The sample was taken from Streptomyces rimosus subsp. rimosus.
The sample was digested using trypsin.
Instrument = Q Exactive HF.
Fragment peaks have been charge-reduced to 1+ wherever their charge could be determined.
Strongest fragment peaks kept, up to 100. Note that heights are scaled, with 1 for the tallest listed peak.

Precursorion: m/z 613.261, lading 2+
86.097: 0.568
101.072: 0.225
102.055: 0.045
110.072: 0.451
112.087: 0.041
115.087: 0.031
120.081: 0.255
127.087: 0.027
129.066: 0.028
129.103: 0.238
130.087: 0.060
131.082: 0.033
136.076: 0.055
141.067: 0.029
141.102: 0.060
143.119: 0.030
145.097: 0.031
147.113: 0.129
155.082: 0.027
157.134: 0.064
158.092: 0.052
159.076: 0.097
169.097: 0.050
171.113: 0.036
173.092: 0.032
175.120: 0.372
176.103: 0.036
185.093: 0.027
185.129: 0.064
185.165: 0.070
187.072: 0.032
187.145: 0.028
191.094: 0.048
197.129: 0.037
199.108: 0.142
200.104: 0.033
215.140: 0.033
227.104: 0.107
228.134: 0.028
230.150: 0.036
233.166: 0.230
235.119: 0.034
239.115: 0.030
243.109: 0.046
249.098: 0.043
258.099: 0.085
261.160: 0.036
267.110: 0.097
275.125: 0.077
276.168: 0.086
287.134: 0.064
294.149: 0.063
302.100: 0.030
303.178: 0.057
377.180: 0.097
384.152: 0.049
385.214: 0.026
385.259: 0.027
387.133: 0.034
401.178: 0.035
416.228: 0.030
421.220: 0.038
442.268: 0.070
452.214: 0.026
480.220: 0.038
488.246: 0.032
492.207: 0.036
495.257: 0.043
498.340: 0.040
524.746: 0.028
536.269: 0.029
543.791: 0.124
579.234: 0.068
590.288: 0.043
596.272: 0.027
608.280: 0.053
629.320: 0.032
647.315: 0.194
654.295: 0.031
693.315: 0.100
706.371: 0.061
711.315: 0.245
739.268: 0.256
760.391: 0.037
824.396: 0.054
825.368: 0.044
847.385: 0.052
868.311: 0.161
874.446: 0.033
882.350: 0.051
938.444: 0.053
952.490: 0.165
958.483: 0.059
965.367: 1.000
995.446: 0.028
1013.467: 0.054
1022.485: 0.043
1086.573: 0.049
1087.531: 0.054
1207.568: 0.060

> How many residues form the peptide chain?
10 residues in total.

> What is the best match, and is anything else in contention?
IFPEC[Carbamidomethyl]SDSDR 0.99

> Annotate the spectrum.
{"86.097": "imm L/I", "102.055": "imm E", "112.087": "imm R-NH3", "120.081": "imm F", "158.092": "y1-NH3", "175.120": "y1", "233.166": "a2", "261.160": "b2", "377.180": "y3", "387.133": "internal PEC[Carbamidomethyl]", "492.207": "y4", "579.234": "y5", "739.268": "y6", "868.311": "y7", "965.367": "y8"}

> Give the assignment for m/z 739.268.
mz=739.268; ion=y6; description=the last 6 residues (CSDSDR), charge 1+

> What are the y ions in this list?
y1, y3, y4, y5, y6, y7 and y8.